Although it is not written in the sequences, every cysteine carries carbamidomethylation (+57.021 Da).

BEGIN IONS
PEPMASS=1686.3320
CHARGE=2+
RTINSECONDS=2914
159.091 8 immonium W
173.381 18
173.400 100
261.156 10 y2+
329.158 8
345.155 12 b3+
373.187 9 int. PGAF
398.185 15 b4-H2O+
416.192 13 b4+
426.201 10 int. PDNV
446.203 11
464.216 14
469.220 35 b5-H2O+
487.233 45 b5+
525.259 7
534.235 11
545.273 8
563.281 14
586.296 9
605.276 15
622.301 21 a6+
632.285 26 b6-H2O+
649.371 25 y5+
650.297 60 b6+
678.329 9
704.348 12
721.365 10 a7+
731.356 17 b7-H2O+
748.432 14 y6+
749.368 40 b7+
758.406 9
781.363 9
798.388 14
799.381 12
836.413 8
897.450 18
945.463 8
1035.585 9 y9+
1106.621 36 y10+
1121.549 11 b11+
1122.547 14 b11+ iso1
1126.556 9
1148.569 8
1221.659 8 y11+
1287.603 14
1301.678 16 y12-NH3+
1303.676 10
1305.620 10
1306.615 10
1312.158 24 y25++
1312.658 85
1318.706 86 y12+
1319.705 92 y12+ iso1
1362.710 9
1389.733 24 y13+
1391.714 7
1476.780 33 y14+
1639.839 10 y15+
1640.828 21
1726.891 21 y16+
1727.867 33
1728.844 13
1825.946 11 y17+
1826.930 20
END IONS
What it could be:
1) SAWAAYVPGAFPDNVVSYSAPN[+0.9840]ASTVVFQLNK (0.98)
Modifications: deamidation on N22; Calculated mass: 3370.6510 Da; Mass error: -0.5 ppm; Intensity explained: 57%; Cleavages seen: 18 of 31; From protein: Periplasmic oligopeptide-binding protein (oppA, A0A0D8FXN5); Neutral mass: 3370.649 Da; Order taken from the database: S1-W3, P8-F11, P12-V15, S24-V26, F28-L30, N31-K32

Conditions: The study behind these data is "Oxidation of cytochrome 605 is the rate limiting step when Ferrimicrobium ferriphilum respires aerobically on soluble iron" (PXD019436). Species of origin: Ferrimicrobium acidiphilum DSM 19497. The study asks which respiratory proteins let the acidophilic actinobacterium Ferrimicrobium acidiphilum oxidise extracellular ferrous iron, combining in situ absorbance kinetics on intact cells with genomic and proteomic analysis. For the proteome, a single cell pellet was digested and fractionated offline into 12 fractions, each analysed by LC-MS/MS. Recorded for this sample: run type: fraction series; strain: DSM 19497; material: cells; fraction: basic reverse phase fraction 03. Proteins were cut into peptides with trypsin. Precursors were fragmented using HCD; instrument: Orbitrap Fusion.